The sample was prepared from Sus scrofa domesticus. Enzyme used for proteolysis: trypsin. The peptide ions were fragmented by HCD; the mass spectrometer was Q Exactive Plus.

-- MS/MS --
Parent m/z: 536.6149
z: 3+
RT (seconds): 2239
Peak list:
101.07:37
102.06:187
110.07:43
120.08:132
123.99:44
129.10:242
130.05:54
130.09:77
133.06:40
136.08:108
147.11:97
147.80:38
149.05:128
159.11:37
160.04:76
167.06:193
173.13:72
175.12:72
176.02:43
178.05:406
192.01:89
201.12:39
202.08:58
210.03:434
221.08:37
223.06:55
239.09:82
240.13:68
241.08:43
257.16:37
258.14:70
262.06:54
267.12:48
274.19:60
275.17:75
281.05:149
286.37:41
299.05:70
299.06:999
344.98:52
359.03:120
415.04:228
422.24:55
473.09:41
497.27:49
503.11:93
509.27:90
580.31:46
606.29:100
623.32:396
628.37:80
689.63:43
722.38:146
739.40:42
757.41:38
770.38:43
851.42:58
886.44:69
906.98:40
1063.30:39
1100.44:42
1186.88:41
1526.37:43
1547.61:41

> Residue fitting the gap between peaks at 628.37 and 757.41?
The two peaks differ by 129.04; this matches glutamate (E), residue mass 129.04.

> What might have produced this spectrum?
KKELEEEVNSFQK - confident

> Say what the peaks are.
623.32,y5
129.10,b2^2
102.06,immonium E
722.38,y6
120.08,immonium F
606.29,y5-NH3
147.11,y1
509.27,y4
628.37,b5
130.09,y1-NH3
275.17,y2
258.14,y2-NH3
886.44,b7
851.42,y7
422.24,y3
739.40,b6-H2O
757.41,b6
101.07,immonium Q
257.16,y2-H2O